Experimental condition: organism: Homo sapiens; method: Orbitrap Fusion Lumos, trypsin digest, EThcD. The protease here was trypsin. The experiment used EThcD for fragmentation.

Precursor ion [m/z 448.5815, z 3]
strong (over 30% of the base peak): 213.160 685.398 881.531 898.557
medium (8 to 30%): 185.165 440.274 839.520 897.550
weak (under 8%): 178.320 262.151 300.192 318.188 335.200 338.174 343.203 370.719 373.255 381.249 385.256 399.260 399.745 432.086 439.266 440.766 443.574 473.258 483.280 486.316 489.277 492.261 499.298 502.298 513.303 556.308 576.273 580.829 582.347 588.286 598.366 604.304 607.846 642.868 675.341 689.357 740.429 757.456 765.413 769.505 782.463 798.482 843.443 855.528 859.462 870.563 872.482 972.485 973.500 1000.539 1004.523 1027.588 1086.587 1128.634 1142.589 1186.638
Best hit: KGGIEAIADQVSR, 90%
Precursor mass error: +1.6 ppm
Intensity explained: 10%
Peak labels: 262.15: y(2) | 335.20: b(7) 2+ | 338.17: y(6) 2+ | 370.72: b(8) 2+ | 373.26: c(4) | 473.26: z(4) | 489.28: y(4) | 492.26: b(10) 2+ | 502.30: c(5) | 556.31: b(6) | 588.29: z(5) | 604.30: y(5) | 675.34: y(6) | 740.43: b(8) | 757.46: c(8) | 843.44: z(8) | 859.46: y(8) | 872.48: c(9) | 972.49: z(9) | 973.50: z(9)+H | 1000.54: c(10) | 1142.59: z(11) | 1186.64: c(12)
Another precursor seems to contribute: VISVNPLR/2 at m/z 449.28, with 213.16: b(2) | 300.19: b(3) | 385.26: y(3) | 399.26: b(4) | 499.30: y(4) | 513.30: b(5) | 598.37: y(5) | 685.40: y(6) | 798.48: y(7)